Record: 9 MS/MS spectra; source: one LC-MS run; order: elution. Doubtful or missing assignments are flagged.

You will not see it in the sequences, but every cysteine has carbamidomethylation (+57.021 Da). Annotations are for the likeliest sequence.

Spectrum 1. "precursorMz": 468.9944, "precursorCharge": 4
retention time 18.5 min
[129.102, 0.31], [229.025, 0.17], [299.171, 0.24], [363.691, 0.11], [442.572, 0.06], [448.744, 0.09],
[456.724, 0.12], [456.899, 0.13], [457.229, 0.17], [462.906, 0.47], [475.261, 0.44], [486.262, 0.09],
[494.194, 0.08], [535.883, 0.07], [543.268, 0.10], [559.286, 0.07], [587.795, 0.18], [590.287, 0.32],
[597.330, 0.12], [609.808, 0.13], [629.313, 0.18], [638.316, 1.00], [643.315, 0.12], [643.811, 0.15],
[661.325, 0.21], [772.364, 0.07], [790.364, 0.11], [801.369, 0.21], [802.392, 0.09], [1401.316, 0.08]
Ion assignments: nothing assigned
Hits: no peptide assigned

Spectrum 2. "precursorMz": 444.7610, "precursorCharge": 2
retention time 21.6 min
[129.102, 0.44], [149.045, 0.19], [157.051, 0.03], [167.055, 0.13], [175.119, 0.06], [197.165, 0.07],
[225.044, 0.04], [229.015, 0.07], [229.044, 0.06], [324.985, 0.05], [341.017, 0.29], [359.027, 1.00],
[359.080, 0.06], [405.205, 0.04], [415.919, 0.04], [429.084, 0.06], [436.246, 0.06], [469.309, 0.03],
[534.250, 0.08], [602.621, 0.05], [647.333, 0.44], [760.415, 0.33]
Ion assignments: 175.12 is y1, 405.21 is y3, 534.25 is y4, 647.33 is y5, 760.42 is y6, 436.25 is precursor-NH3++
Hits:
* KLLETER (80%)
* KLLEERT (15%)
The evidence is split between these peptides.

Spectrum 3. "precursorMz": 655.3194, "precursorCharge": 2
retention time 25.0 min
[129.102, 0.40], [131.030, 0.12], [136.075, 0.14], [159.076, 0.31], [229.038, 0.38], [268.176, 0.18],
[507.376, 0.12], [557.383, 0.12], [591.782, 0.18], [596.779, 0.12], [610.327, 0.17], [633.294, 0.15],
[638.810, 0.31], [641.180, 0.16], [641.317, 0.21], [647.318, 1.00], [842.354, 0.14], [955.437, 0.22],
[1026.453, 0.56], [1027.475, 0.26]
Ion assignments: nothing assigned
Hits: no confident match

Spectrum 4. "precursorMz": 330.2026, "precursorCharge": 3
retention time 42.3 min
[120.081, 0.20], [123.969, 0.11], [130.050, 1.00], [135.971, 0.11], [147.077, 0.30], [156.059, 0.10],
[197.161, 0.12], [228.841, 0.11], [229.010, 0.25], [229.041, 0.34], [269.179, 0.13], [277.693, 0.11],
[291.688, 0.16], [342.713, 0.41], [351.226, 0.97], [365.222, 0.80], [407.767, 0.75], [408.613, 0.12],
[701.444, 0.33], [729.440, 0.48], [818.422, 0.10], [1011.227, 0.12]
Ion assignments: 147.08 is y1, 291.69 is b5++, 729.44 is b6, 365.22 is b6++, 130.05 is y1-NH3, 701.44 is a6, 120.08 is imm F
Hits:
* KLRSPFLQ (80%)

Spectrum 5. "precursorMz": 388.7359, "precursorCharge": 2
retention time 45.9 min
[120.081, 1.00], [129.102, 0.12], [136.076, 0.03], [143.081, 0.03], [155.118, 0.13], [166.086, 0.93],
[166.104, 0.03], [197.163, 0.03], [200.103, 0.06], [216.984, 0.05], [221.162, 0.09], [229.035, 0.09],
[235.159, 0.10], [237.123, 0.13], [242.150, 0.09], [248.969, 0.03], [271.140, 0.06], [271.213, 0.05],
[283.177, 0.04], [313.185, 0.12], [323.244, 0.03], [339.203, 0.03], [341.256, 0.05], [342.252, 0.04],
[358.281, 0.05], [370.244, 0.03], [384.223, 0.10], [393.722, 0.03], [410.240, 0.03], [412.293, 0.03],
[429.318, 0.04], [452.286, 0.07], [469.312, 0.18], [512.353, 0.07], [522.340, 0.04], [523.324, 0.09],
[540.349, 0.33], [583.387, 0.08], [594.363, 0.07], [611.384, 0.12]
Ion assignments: 166.09 is y1, 237.12 is y2, 341.26 is b3, 469.31 is b4, 235.16 is b4++, 540.35 is b5, 611.38 is b6, 323.24 is b3-H2O, 452.29 is b4-NH3, 522.34 is b5-H2O, 523.32 is b5-NH3, 594.36 is b6-NH3, 512.35 is a5, 143.08 is internal AA, 200.10 is internal QA, 242.15 is internal LQ, 271.14 is internal QAA, 313.19 is internal LQA, 384.22 is internal LQAA, 120.08 is imm F
Hits:
* KVLQAAF (80%)

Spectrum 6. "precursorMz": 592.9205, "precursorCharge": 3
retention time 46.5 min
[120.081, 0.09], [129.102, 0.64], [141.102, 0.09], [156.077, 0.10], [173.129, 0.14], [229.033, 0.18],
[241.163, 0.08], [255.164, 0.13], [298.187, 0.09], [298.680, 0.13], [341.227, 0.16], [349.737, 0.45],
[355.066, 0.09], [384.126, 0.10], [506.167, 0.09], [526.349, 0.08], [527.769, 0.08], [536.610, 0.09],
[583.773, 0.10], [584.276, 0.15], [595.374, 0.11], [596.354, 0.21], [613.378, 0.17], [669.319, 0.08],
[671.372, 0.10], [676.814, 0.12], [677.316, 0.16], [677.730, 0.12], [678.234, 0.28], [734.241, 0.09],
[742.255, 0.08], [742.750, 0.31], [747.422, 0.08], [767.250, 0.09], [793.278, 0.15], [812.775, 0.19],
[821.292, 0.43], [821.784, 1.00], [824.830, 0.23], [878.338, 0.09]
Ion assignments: nothing assigned
Hits: none found

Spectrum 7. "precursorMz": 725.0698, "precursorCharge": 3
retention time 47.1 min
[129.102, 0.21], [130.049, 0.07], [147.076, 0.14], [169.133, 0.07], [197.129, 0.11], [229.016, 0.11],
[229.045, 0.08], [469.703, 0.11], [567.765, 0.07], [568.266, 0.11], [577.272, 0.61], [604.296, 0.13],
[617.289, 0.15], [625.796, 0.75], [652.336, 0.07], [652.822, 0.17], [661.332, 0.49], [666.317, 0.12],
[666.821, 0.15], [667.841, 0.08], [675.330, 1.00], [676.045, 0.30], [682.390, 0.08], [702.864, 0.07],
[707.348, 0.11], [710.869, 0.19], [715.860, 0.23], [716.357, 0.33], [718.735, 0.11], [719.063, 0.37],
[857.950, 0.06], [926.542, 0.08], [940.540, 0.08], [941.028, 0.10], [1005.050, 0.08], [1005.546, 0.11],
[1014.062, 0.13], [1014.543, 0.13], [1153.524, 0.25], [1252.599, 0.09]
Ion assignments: nothing assigned
Hits: no peptide assigned

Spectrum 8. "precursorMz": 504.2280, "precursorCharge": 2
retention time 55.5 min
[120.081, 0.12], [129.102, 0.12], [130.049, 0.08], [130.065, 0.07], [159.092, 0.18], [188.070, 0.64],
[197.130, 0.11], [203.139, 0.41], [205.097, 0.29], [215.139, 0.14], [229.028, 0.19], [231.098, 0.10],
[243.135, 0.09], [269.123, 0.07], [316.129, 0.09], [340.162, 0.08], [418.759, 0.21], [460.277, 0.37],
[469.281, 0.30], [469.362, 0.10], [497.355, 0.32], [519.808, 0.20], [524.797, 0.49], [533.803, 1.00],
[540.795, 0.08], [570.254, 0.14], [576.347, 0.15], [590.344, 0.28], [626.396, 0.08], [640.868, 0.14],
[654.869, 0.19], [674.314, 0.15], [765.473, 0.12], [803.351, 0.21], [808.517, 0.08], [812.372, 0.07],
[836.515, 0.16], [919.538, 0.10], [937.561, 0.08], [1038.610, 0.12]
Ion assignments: 205.10 is y1, 674.31 is b6, 803.35 is b7, 316.13 is y2-H2O, 120.08 is imm F, 159.09 is imm W
Hits:
* KPFDGEEW (75%)

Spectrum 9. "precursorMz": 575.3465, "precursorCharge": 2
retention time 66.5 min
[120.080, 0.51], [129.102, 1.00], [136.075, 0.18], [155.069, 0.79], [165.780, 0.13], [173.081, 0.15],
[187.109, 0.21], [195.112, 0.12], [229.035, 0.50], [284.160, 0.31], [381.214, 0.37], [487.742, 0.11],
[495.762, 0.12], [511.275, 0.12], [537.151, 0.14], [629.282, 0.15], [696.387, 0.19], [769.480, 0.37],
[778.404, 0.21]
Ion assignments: 187.11 is y2, 284.16 is y3, 381.21 is y4, 769.48 is b7
Hits:
* KLEAIITPPPA (90%)

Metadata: Organism: Homo sapiens. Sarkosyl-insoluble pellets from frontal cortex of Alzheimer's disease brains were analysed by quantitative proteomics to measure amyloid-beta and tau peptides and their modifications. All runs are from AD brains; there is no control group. The proteins underwent Lys-N digestion. Mass spectrometer Orbitrap Eclipse, fragmentation HCD.